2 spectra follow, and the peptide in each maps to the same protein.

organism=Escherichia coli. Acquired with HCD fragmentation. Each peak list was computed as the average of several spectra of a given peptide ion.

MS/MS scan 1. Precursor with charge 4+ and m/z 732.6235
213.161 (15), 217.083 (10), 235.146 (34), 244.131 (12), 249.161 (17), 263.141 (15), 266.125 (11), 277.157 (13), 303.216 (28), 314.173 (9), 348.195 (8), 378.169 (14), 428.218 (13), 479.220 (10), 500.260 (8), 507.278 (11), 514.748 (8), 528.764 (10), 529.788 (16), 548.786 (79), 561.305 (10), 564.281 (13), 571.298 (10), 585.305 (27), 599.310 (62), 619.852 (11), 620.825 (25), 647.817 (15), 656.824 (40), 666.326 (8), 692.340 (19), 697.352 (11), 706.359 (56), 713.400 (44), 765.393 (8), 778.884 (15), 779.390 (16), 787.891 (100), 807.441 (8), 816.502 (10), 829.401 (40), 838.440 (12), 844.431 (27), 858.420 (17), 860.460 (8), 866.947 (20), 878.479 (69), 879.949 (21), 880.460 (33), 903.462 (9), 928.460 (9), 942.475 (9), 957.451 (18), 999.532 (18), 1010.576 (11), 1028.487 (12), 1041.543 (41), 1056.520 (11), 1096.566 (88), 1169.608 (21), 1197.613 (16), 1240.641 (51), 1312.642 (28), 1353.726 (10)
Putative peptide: IVGIHTEGAYQAIYVDTPGLHMEEKR, very strong
What each peak is:
  213.16 b2
  217.08 int. DT
  235.15 int. YV-CO
  249.16 int. IY-CO
  263.14 int. YV
  277.16 int. IY
  303.22 y2
  348.20 int. AIY
  378.17 int. YVD
  479.22 int. YVDT
  500.26 y8++
  548.79 y9++
  561.31 y4
  585.31 b11++
  599.31 y10++
  620.83 b12++
  647.82 y11-H2O++
  656.82 y11++
  692.34 y5
  697.35 y12-H2O++
  706.36 y12++
  778.88 y13-H2O++
  779.39 y13-H2O++ isotope
  787.89 y13++
  807.44 b8
  829.40 y6
  844.43 y14++
  878.48 b9
  879.95 y15++
  880.46 y15++ isotope
  1041.54 b10
  1096.57 y9
  1169.61 b11
  1197.61 y10
  1240.64 b12
  1312.64 y11
  1353.73 b13

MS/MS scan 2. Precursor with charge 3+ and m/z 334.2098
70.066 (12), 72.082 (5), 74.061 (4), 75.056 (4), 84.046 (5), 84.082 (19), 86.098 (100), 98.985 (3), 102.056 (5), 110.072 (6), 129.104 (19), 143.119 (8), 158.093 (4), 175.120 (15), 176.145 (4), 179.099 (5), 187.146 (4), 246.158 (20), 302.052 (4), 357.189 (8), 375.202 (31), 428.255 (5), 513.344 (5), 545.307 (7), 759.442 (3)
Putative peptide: IKTIGIEAR, very strong
What each peak is:
  74.06 T immonium
  84.05 E-H2O immonium
  84.08 K-NH3 immonium
  86.10 L/I immonium
  102.06 E immonium
  158.09 y1-NH3
  175.12 y1
  179.10 y3-H2O++
  246.16 y2
  357.19 y3-H2O
  375.20 y3
  513.34 b5
  545.31 y5
  759.44 y7

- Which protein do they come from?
  GTPase Era (era, P06616).

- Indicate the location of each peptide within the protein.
  IVGIHTEGAYQAIYVDTPGLHMEEKR (47-72), IKTIGIEAR (254-262).

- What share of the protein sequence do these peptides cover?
  35 of 301 residues covered (12%).